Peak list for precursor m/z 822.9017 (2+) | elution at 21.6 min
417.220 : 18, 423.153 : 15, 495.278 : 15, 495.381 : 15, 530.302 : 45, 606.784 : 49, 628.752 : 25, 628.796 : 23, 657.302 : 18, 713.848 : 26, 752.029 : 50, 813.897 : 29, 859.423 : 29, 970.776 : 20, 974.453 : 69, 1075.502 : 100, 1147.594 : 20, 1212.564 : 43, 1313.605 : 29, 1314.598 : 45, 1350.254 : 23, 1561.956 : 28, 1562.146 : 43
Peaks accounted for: 417.220 y3+, 530.302 y4+, 606.784 y10++, 657.302 y11++, 713.848 y12++, 813.897 precursor-H2O++, 859.423 y7+, 974.453 y8+, 1075.502 y9+, 1212.564 y10+, 1313.605 y11+, 1314.598 y11+ isotope
Rank 1: AFITHTDVDDIQNR
Assignment confidence: high
Modifications: none
Elemental formula: C70H109N21O25
Calculated monoisotopic mass: 1643.7903 Da
Intensity explained: 64%
Protein: DUF4200 domain-containing protein (SS50377_16570, V6LG52)
Location: 19-32
Organism: Spironucleus salmonicida
Order not shown by the fragments: A1-F2, V8-D10, Q12-R14

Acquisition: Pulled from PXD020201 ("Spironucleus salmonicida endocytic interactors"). The sample is from Spironucleus salmonicida. Experimental condition: extract: native anti-HA co-immunoprecipitation eluate. Protease: trypsin. Spectrometer: Orbitrap Fusion Lumos.